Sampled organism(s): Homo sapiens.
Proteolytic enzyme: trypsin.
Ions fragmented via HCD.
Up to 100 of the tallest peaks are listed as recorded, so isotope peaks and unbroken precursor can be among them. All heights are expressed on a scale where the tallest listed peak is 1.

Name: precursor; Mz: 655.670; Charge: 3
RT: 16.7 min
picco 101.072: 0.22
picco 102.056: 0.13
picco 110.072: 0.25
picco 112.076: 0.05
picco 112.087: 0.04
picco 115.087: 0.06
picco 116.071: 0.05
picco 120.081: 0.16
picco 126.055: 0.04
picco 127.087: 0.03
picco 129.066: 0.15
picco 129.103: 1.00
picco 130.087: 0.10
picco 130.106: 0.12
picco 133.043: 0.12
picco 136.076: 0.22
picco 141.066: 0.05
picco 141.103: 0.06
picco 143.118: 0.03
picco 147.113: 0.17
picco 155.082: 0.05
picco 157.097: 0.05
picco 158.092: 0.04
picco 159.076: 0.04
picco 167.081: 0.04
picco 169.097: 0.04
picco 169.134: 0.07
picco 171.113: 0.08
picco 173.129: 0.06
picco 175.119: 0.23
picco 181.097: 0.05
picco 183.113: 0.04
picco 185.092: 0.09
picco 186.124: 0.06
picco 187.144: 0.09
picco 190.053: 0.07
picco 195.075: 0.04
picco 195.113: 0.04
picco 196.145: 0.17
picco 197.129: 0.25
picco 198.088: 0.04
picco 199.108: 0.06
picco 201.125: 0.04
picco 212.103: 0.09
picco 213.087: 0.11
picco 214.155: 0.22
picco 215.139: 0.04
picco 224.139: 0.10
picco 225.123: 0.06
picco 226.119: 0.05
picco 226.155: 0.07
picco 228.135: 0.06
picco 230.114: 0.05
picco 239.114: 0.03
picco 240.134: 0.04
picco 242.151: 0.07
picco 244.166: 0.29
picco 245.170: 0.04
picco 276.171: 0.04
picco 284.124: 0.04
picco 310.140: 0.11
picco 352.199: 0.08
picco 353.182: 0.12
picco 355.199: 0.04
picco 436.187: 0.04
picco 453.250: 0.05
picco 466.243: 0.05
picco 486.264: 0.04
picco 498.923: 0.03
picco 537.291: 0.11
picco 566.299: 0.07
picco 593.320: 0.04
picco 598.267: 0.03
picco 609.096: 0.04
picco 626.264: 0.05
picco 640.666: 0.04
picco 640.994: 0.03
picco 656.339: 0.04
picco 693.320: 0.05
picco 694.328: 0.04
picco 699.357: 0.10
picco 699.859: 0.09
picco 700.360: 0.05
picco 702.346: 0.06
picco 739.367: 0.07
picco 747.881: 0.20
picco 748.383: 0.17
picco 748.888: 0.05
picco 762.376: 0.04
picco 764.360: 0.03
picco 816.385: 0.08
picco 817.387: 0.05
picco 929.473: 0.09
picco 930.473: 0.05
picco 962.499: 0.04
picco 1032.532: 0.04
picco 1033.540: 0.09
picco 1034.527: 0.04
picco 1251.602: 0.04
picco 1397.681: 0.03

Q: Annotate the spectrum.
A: y1 +K (147.113); y2 +P (244.166); y4 +NQ (486.264); y6 +SE (702.346); y7 +N (816.385); y8 +L (929.473); y11^2 +AGK (593.320); y13 +PD (1397.681); y13^2 (699.357); y14^2 +P (747.881); b2 +QI (242.151); y1-H2O (129.103); y1-NH3 (130.087); y2-H2O (226.155); y3-NH3 (355.199); y14-NH3^2 (739.367); b2-H2O (224.139); b2-NH3 (225.123); b3-H2O (352.199); b3-NH3 (353.182); b4-H2O (453.250); b7-H2O (762.376); a1 (101.072); a2 (214.155); int PDA (284.124); int PPD (310.140); int PPDAGK (566.299); imm E (102.056); y1-H2O 13C (130.106); y2 13C (245.170); y13^2 13C (699.859); y13^2 13C2 (700.360); y14^2 13C (748.383); y14^2 13C2 (748.888); y7 13C (817.387); y8 13C (930.473)

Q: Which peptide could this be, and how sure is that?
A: QIQTPPDAGKLNSENQPK
Confidence: confident, 99%